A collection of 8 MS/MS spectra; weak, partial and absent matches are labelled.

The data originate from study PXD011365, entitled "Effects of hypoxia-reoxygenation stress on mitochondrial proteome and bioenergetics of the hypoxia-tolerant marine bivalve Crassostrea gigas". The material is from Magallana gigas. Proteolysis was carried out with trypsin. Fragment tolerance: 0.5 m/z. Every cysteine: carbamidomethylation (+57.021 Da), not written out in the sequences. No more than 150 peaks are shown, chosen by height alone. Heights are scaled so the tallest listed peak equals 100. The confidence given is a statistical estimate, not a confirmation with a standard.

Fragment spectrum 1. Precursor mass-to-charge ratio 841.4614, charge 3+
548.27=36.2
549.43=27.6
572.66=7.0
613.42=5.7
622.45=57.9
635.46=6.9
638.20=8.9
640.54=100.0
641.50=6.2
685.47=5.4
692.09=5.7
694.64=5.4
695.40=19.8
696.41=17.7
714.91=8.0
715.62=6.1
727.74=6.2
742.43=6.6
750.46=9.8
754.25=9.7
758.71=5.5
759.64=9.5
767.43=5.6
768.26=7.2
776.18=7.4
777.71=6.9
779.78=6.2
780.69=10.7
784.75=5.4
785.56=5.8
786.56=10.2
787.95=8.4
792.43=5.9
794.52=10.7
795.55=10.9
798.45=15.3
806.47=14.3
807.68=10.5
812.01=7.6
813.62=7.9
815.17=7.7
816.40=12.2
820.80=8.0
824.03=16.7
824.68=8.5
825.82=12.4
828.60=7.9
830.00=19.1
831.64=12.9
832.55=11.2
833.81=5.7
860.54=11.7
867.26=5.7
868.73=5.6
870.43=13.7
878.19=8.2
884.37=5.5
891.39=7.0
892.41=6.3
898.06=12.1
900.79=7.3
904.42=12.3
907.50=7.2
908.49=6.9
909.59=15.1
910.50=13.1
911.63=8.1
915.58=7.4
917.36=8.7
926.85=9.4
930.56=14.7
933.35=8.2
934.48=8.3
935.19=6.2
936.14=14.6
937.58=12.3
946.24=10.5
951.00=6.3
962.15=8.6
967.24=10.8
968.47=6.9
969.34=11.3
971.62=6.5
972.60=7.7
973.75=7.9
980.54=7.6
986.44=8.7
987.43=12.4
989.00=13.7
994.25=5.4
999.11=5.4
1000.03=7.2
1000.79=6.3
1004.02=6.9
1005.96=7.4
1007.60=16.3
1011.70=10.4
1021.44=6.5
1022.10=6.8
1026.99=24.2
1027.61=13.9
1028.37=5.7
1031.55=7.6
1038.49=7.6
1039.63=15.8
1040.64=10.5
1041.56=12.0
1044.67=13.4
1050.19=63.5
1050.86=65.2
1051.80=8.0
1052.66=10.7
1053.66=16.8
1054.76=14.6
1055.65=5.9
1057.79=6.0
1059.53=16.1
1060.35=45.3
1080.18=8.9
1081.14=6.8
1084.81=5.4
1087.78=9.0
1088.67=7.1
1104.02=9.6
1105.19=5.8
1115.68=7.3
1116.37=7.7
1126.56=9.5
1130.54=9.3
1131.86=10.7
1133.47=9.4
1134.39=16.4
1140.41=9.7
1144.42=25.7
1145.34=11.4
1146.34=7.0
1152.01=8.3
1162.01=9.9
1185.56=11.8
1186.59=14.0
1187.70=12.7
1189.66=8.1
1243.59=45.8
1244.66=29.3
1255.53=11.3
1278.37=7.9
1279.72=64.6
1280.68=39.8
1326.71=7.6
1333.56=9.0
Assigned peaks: nothing assigned
Candidate peptides: no reliable match

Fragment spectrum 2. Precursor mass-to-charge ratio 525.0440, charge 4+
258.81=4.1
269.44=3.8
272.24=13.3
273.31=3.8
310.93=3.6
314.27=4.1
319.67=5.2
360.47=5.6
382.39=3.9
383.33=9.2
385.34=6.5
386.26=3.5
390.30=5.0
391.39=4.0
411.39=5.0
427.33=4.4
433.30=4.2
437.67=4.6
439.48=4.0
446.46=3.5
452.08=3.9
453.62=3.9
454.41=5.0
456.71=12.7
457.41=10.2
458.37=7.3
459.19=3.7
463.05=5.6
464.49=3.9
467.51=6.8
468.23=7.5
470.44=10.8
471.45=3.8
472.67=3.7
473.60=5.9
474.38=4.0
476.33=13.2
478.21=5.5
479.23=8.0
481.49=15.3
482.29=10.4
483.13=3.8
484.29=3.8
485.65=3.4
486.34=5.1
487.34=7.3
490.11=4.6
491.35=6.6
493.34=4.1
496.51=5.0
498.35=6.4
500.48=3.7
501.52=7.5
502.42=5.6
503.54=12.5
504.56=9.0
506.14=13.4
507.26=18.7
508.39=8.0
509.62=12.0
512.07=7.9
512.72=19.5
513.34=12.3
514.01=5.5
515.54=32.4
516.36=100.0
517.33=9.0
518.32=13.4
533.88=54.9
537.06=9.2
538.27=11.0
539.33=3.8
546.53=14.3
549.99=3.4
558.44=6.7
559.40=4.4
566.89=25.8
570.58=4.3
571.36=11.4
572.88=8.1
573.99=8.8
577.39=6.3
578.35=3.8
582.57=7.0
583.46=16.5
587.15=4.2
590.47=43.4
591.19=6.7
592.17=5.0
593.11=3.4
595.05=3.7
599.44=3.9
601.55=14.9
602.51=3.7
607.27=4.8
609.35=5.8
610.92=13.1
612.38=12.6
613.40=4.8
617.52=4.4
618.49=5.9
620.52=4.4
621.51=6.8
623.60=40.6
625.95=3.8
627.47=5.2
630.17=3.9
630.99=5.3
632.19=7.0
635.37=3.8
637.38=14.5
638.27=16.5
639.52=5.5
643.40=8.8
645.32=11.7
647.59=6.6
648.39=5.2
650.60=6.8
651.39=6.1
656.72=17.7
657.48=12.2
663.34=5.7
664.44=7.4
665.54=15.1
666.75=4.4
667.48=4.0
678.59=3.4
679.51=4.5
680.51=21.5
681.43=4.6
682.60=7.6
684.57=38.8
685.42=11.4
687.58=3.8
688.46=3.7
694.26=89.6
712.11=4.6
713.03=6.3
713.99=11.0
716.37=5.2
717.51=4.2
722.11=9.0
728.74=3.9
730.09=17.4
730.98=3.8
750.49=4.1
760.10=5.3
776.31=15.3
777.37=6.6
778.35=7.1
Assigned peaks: nothing assigned
Candidate peptides: unassigned

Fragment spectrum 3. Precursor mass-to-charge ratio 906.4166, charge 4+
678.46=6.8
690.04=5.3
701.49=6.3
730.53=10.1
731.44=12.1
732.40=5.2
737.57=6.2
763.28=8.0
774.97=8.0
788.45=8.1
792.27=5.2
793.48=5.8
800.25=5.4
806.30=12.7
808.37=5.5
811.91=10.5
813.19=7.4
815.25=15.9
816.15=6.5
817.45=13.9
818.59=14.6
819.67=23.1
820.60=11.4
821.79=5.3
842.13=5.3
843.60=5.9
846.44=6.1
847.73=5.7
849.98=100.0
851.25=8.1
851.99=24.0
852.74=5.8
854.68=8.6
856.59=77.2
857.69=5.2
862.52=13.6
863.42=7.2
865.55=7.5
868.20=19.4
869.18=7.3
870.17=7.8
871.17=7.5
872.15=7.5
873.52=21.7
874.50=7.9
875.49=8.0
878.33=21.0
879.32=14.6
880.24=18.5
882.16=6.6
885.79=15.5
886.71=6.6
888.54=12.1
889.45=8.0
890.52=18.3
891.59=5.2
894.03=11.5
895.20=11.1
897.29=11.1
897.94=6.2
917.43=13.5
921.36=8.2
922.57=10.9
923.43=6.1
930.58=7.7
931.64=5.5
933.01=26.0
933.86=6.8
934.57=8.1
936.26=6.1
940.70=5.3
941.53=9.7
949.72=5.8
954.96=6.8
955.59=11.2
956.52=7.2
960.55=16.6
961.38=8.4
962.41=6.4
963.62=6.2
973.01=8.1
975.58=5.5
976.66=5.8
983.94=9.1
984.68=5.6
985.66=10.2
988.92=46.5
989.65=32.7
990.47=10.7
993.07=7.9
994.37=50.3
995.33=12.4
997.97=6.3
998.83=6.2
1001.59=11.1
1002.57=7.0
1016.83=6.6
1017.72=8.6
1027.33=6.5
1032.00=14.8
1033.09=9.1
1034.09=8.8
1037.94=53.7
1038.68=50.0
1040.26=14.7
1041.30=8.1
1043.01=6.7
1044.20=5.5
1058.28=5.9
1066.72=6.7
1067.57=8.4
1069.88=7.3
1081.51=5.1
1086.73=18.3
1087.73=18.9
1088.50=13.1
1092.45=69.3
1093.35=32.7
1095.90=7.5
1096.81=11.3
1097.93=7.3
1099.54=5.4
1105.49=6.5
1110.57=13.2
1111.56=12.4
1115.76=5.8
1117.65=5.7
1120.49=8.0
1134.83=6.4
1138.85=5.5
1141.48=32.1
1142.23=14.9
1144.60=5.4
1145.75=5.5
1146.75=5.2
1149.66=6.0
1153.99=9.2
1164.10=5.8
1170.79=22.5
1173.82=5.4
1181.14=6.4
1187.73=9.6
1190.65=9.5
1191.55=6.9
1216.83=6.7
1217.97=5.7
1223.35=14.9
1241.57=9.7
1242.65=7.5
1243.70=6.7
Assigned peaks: nothing assigned
Candidate peptides: unassigned

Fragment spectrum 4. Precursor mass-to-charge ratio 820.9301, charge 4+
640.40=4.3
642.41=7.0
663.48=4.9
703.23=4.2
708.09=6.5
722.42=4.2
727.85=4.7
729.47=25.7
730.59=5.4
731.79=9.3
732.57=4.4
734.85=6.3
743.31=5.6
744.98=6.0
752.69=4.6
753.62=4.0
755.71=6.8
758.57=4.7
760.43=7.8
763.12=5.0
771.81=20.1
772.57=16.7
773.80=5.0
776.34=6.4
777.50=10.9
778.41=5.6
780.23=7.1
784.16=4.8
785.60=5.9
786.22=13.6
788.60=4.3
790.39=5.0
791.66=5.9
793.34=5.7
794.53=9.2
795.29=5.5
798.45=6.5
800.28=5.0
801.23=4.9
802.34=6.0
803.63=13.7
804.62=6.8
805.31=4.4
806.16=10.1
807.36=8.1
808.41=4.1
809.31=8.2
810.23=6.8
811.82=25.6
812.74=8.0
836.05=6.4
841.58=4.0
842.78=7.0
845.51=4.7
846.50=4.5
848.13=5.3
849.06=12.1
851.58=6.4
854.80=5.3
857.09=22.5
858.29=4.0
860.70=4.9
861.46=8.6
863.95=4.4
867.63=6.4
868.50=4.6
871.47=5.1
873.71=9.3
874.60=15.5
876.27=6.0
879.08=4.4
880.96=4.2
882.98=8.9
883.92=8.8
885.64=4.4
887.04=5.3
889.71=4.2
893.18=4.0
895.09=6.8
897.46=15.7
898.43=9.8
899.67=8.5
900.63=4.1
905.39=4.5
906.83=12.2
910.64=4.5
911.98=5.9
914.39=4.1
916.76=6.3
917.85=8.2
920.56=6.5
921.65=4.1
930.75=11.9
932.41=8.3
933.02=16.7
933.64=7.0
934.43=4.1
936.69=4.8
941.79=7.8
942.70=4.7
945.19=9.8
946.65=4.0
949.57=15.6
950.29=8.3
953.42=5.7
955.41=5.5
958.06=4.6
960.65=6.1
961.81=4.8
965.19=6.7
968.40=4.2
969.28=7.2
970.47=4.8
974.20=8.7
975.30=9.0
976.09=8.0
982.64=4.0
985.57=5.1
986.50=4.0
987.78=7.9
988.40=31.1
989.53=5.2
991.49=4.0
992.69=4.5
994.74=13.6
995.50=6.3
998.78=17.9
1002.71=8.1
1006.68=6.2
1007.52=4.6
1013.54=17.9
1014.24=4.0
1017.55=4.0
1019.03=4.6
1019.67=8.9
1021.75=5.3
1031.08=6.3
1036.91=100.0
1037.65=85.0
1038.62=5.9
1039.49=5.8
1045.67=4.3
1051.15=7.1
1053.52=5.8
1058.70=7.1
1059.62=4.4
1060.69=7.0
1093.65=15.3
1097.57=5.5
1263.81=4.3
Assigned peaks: nothing assigned
Candidate peptides: no confident match

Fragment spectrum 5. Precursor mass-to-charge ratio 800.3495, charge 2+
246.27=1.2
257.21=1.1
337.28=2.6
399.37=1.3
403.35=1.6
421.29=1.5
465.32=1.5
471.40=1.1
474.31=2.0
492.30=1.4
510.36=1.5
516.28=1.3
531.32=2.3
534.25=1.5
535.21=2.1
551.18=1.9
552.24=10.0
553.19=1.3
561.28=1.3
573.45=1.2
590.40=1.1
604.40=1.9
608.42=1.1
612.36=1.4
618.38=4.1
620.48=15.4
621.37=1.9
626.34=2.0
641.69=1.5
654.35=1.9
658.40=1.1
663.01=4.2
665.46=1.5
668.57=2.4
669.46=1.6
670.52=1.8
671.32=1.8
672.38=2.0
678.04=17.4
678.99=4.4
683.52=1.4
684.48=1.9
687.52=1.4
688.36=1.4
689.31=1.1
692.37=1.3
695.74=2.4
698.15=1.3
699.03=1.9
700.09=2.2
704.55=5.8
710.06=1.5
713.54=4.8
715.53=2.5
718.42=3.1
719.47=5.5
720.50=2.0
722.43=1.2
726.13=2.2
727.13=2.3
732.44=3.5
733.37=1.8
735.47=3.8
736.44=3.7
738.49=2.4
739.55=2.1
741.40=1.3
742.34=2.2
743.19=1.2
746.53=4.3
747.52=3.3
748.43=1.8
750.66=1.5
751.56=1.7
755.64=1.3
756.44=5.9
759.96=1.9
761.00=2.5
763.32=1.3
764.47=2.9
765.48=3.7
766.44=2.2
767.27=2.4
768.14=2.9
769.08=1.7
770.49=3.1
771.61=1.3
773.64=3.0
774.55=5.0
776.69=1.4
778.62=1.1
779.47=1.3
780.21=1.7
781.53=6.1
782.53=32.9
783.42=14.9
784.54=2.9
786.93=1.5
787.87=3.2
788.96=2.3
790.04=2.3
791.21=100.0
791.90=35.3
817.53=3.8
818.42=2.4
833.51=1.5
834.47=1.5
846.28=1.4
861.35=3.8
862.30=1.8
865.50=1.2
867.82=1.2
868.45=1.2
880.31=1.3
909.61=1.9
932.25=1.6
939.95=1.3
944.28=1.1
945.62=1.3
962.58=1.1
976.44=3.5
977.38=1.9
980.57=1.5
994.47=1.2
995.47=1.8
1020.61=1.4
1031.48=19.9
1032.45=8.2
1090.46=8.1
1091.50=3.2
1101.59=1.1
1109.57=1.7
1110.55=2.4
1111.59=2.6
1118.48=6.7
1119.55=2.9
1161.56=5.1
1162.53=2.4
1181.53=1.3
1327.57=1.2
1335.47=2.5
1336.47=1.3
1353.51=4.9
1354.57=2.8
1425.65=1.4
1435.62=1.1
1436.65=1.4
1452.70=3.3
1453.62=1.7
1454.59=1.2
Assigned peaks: 531.32 -> y4; 618.38 -> y5; 732.44 -> y6; 861.35 -> y7; 976.44 -> y8; 1090.46 -> y9; 1161.56 -> y10; 663.01 -> y11^2; 791.21 -> precursor-18^2; 733.37 -> y6+i; 862.30 -> y7+i; 977.38 -> y8+i; 1091.50 -> y9+i; 1162.53 -> y10+i
Candidate peptides:
1. SSTYANDENSQEVR: 0.98
Elemental formula: C63H98N20O29; Monoisotopic mass: 1598.6809 Da; Bond coverage: 8 of 13; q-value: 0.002; Stretches of unproven order: S1-T3, Q11-R14

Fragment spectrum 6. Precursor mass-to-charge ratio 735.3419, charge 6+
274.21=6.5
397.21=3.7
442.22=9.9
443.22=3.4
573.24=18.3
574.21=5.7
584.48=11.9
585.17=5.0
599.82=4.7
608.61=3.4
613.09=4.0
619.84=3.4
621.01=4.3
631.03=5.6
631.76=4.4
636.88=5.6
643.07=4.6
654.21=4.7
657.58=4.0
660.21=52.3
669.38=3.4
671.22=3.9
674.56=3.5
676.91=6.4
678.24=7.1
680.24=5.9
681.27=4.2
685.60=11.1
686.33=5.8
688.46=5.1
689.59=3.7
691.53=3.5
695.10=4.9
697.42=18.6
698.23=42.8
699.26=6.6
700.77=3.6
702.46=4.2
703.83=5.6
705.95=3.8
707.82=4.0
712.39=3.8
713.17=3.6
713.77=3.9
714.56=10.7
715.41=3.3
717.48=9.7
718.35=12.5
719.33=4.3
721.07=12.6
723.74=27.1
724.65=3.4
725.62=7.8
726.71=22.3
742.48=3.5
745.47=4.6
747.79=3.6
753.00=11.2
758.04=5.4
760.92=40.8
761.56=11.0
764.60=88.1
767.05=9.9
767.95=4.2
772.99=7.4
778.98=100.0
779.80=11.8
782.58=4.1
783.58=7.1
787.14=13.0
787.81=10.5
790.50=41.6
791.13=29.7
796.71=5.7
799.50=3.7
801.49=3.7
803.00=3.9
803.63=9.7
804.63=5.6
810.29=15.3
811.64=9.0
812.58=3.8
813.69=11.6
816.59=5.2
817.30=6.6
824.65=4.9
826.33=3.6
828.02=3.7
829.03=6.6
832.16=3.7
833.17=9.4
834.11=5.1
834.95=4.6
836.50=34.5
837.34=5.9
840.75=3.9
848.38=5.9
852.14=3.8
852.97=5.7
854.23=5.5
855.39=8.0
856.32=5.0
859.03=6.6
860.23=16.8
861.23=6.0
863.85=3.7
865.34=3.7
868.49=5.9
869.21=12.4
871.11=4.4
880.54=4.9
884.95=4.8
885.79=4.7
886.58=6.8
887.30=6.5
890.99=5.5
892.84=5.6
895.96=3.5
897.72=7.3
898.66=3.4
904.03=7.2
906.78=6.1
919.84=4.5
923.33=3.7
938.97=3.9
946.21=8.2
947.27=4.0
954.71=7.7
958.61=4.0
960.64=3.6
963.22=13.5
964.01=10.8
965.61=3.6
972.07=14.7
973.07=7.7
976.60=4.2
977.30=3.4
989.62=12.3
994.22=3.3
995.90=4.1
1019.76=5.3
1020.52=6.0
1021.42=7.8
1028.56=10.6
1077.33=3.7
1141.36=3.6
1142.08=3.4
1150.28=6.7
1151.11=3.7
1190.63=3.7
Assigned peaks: 274.21 -> y2; 697.42 -> y5; 826.33 -> y6; 753.00 -> y12^2; 803.63 -> y13^2; 946.21 -> y16^2; 989.62 -> y17^2; 778.98 -> y20^3; 442.22 -> b4-18; 573.24 -> b5-18; 860.23 -> y14^2 or y22^3
Candidate peptides:
1. ETDNMESDANHNKLTEMINELSTALTGVKHEQEYMEVR: 0.65

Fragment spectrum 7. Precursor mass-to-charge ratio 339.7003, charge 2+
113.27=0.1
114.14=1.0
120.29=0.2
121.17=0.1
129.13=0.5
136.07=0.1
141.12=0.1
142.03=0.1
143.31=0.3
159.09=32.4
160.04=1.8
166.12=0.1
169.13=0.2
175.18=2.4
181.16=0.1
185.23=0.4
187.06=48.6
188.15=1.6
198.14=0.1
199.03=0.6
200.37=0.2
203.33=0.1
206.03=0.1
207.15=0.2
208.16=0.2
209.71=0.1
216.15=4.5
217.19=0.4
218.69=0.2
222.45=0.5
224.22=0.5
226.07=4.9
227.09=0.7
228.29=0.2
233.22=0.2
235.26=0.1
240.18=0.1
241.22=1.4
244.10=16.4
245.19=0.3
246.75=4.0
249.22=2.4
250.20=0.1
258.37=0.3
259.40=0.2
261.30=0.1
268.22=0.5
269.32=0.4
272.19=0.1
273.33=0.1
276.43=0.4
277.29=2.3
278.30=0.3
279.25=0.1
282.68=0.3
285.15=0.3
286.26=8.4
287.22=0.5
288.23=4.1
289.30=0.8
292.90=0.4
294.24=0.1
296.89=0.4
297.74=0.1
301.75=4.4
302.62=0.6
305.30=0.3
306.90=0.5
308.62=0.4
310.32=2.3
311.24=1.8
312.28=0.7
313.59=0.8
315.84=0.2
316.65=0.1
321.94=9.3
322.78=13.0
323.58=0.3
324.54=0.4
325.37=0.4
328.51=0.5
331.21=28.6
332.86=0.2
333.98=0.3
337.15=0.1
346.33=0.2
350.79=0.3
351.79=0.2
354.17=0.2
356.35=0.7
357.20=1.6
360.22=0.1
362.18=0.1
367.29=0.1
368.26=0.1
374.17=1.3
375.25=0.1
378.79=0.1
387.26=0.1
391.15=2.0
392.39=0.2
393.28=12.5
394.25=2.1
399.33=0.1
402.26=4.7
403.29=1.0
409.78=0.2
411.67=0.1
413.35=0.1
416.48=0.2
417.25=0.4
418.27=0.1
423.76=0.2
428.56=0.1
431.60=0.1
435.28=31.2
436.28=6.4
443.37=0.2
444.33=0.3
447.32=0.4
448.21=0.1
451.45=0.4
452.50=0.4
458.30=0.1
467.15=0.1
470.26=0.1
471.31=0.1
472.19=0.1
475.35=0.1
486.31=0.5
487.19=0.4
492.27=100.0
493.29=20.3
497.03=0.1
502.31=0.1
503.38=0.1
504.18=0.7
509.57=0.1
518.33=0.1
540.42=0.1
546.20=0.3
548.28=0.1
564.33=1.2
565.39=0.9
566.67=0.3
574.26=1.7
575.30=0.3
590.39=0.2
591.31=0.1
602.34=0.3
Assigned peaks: nothing assigned
Candidate peptides: unknown

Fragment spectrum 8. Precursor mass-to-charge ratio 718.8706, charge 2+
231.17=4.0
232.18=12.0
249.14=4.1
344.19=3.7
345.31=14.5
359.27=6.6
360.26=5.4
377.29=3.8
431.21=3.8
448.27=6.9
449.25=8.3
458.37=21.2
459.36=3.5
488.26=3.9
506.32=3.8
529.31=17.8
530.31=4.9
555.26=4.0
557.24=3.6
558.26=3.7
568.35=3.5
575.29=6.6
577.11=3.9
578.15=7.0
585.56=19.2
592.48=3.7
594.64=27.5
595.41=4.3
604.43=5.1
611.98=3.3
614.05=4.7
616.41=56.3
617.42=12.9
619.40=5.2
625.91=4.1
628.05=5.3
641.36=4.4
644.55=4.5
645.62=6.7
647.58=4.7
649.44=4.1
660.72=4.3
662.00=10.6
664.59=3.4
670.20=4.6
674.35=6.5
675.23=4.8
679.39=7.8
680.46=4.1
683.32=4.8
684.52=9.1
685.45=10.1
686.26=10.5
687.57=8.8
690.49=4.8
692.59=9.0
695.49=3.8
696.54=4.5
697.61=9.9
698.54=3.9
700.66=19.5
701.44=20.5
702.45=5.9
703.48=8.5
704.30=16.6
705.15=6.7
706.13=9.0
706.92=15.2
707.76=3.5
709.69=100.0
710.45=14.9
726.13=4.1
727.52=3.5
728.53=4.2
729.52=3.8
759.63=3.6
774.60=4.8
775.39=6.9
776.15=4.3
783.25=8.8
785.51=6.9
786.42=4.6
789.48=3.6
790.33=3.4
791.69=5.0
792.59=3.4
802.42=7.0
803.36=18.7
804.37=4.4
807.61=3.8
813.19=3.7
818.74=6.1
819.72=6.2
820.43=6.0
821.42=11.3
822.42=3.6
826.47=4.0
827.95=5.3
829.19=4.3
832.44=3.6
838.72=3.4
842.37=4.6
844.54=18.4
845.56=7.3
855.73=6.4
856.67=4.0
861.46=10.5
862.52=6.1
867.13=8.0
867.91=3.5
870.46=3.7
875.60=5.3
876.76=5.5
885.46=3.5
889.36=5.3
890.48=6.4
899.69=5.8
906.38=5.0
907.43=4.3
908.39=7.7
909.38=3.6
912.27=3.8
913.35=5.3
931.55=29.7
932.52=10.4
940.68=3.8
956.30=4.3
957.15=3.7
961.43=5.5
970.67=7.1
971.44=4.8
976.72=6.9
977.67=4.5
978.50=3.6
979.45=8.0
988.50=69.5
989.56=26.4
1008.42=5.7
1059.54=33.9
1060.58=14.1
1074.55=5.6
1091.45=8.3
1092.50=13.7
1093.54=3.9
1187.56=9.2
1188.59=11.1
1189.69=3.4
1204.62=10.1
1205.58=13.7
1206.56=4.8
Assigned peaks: 844.54 -> y7; 931.55 -> y8; 1059.54 -> y9; 231.17 -> b2; 506.32 -> b4; 826.47 -> y7-18; 1188.59 -> y10-18; 488.26 -> b4-18; 575.29 -> b5-18; 802.42 -> b7-17; 709.69 -> precursor-18^2; 845.56 -> y7+i; 932.52 -> y8+i; 1060.58 -> y9+i
Candidate peptides:
1. ETM[Oxidation]KSLIEENVK: 0.70